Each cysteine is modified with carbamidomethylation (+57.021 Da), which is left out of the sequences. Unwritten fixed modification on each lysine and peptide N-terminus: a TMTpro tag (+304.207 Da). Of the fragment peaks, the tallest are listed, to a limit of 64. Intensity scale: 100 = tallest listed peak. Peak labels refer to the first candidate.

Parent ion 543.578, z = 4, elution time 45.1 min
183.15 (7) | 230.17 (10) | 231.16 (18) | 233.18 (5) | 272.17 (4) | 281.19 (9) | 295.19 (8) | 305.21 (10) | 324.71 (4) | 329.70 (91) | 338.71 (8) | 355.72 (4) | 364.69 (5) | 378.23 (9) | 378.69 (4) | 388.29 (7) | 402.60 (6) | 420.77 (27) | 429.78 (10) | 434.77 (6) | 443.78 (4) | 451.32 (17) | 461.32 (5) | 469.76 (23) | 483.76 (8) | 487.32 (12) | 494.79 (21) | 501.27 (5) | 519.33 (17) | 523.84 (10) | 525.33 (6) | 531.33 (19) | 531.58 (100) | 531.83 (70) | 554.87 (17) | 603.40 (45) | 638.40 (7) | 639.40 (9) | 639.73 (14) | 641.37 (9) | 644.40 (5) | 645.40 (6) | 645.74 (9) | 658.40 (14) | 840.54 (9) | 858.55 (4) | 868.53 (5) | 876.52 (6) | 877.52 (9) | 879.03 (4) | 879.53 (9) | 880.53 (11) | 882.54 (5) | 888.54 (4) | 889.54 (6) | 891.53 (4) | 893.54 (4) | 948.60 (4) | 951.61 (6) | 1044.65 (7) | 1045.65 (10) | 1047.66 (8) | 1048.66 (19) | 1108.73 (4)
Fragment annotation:
| m/z | ion |
|---|---|
| 451.32 | y1 +K |
| 1108.73 | y4 +PQK |
| 554.87 | y4^2 |
| 603.40 | y5^2 +P |
| 402.60 | y5^3 |
| 461.32 | b1 +R |
| 231.16 | b1^2 |
| 295.19 | b2^2 +Q |
| 378.69 | b3^2 +S(ph) |
| 483.76 | b5^2 +PL |
| 658.40 | b3-H3PO4 |
| 329.70 | b3-H3PO4^2 |
| 378.23 | b4-H3PO4^2 |
| 868.53 | b5-H3PO4 |
| 434.77 | b5-H3PO4^2 |
| 305.21 | tag ion |
Shortlist: {"RQS(ph)PLPPQKK": "99%"}
Bonds covered: 6 of 9 | Protein's organism: Homo sapiens | Measured neutral mass: 2170.283 Da

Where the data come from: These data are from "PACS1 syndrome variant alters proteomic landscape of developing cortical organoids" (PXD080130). The specimen is from Homo sapiens. Experimental condition: material: cortical organoids. The peptides result from digestion with trypsin. The peptide ions were fragmented by HCD; the mass spectrometer was Orbitrap Fusion Lumos.